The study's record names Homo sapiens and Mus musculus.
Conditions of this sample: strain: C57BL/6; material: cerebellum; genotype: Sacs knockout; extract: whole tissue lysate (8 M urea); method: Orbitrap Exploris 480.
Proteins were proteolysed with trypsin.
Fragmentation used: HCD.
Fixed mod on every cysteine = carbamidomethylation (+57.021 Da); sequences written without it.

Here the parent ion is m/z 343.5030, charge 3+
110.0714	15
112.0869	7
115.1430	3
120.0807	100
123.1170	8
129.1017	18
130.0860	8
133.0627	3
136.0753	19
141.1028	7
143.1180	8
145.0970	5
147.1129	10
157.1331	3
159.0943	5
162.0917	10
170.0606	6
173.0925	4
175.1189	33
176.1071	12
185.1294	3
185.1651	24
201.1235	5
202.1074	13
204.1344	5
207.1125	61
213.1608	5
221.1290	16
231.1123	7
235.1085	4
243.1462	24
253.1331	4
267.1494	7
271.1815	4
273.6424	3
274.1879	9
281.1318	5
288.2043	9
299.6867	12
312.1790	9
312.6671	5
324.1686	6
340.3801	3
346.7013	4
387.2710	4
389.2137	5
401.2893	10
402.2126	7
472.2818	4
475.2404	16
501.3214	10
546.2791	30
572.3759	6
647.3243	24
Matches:
  SFFTAYHR (99%)
Modified residues: none
Molecular formula: C49H65N13O12
Error: -0.4 ppm
Share of listed intensity explained: 52%
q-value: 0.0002
Observed mass: 1027.487 Da
Order not fixed by the main ion series: S1-F2
What each peak is:
- Imm-H, 110.0714
- Imm-R-17, 112.0869
- Imm-F, 120.0807
- Imm-Y, 136.0753
- int(TA-28), 145.0970
- int(TA), 173.0925
- y1, 175.1189
- a2, 207.1125
- b2, 235.1085
- y4(2+), 273.6424
- y2, 312.1790
- y5(2+), 324.1686
- y3, 475.2404
- y4, 546.2791
- y5, 647.3243